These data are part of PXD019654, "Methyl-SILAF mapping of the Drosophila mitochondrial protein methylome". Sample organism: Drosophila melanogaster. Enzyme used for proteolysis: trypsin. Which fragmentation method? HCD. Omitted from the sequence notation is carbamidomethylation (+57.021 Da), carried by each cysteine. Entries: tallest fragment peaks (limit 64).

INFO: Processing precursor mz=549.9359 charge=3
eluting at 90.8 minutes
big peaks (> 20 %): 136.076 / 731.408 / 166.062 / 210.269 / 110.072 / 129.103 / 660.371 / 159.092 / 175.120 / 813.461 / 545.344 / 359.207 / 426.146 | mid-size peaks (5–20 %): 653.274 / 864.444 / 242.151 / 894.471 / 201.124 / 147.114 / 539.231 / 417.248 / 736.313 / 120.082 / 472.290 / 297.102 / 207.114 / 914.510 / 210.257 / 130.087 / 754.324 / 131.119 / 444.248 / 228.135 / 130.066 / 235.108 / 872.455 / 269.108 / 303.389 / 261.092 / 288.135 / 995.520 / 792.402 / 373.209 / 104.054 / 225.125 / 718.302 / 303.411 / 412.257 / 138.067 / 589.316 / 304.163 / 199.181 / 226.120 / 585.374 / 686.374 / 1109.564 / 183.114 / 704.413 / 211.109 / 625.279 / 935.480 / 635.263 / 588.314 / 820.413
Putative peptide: [Formyl]-HMELNTYADKIER (probable)
PTMs: formylation on the N-terminus | Elemental formula: C70H110N20O24S | Error: +8.3 ppm | Taxon: Drosophila melanogaster | Measured neutral mass: 1646.786 Da
Identified fragments: 136.076 immonium Y | 731.408 y6 | 166.062 b1 | 110.072 immonium H | 660.371 y5 | 175.120 y1 | 545.344 y4 | 426.146 b3 | 653.274 b5 | 894.471 y7 | 539.231 b4 | 417.248 y3 | 736.313 b6-H2O | 297.102 b2 | 207.114 int(YA-CO) | 754.324 b6 | 228.135 int(LN) | 235.108 int(YA) | 269.108 a2 | 261.092 int(ME) | 995.520 y8 | 104.054 immonium M | 138.067 a1 | 304.163 y2 | 1109.564 y9 | 625.279 a5 | 635.263 b5-H2O